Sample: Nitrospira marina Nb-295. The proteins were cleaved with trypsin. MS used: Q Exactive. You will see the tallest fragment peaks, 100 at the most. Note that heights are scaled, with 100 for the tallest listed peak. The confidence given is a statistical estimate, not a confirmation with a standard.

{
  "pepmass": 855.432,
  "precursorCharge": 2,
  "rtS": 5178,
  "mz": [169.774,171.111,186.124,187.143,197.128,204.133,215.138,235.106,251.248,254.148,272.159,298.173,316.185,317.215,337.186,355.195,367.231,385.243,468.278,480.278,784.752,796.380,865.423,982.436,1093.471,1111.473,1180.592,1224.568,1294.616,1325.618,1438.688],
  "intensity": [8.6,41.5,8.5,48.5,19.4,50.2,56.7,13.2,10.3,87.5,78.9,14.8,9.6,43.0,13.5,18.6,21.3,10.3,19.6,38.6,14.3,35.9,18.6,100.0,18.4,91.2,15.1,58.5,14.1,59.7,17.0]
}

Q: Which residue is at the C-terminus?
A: K, that is, lysine.

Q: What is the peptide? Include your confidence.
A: GITLTLEGESNDYLGK
Confidence: almost certain

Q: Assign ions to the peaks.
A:
b_2: 171.111
y_2-H2O: 186.124
internal IT-CO: 187.143
internal IT-H2O: 197.128
y_2: 204.133
internal IT: 215.138
b_3-H2O: 254.148
b_3: 272.159
internal TLT-H2O: 298.173
internal TLT: 316.185
y_3: 317.215
b_4-H2O: 367.231
b_4: 385.243
b_5-H2O: 468.278
y_4: 480.278
y_7: 796.380
y_9: 982.436
y_10-H2O: 1093.471
y_10: 1111.473
y_11: 1224.568
y_12: 1325.618
y_13: 1438.688